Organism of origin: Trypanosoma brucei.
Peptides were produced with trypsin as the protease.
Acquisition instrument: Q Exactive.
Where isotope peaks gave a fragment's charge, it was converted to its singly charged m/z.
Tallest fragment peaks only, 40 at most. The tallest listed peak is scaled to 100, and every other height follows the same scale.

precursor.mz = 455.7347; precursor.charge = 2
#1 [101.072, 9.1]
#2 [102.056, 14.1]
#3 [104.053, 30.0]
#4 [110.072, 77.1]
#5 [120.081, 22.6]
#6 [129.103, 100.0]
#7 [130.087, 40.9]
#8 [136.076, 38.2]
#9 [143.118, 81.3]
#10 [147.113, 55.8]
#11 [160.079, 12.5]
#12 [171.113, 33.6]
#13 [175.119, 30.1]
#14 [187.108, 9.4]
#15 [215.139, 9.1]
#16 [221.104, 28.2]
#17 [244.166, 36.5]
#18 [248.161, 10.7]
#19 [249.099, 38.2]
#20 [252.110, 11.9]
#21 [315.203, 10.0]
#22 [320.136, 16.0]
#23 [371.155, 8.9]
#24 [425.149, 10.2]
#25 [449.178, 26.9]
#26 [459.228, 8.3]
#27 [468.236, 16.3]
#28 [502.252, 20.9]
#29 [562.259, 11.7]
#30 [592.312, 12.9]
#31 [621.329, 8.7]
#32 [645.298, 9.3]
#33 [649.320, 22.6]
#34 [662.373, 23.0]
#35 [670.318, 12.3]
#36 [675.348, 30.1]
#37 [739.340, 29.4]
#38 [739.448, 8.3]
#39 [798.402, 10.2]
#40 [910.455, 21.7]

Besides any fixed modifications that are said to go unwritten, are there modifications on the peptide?
Yes, namely cyclisation to pyroglutamate on the N-terminus.

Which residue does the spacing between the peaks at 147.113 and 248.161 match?
The spacing comes out at 101.048. That corresponds to threonine (T), residue mass 101.048.

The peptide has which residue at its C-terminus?
It is lysine (K).

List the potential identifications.
(-17.03)-QHAELTTK
Certainty: secure, 99%

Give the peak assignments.
101.072 imm. Q | 102.056 imm. E | 110.072 imm. H | 129.103 y1-18 | 130.087 y1-17 | 147.113 y1 | 221.104 a2 | 248.161 y2 | 249.099 b2 | 320.136 b3 | 449.178 b4 | 562.259 b5 | 645.298 b6-18 | 662.373 y6

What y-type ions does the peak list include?
y1, y2 and y6.

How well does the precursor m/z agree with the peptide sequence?
That is an error of -0.8 ppm, since the calculated m/z is 455.7351.

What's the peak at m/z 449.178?
Assignment for m/z 449.178: b4, i.e. the first 4 residues (QHAE), charge 1+.